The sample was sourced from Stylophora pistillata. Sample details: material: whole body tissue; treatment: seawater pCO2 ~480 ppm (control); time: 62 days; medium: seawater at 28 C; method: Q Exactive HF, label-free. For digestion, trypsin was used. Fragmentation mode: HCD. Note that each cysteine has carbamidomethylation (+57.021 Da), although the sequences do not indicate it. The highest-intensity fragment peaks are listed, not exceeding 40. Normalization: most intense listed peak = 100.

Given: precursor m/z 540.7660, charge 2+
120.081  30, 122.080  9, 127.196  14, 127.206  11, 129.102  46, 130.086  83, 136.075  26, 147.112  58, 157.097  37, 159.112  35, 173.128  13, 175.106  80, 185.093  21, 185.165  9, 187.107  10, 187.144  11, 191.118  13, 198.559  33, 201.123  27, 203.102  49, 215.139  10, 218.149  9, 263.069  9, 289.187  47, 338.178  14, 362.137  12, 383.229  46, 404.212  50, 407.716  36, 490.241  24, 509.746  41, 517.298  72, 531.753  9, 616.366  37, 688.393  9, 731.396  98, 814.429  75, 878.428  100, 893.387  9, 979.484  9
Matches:
#1 TTM[Oxidation]DVIDAAK | 0.99
Molecular formula: C44H77N11O18S | Bond coverage: 9 of 9 | Protein: Catenin alpha-2 (CTNNA2, A0A2B4RTD9) | Position in protein: 1039-1048 | Organism: Stylophora pistillata | Neutral mass: 1079.517 Da | Residues the ladder does not order: none
Fragment ions: {"129.102": "y1-H2O+", "130.086": "y1-NH3+", "147.112": "y1+", "175.106": "a2+", "185.093": "b2-H2O+", "201.123": "y2-NH3+", "203.102": "b2+", "218.149": "y2+", "263.069": "internal M[Oxidation]D", "289.187": "y3+", "362.137": "internal M[Oxidation]DV", "404.212": "y4+", "490.241": "y9++", "517.298": "y5+", "531.753": "prec-H2O++", "616.366": "y6+", "731.396": "y7+", "814.429": "y8-CH4SO+", "878.428": "y8+", "979.484": "y9+"}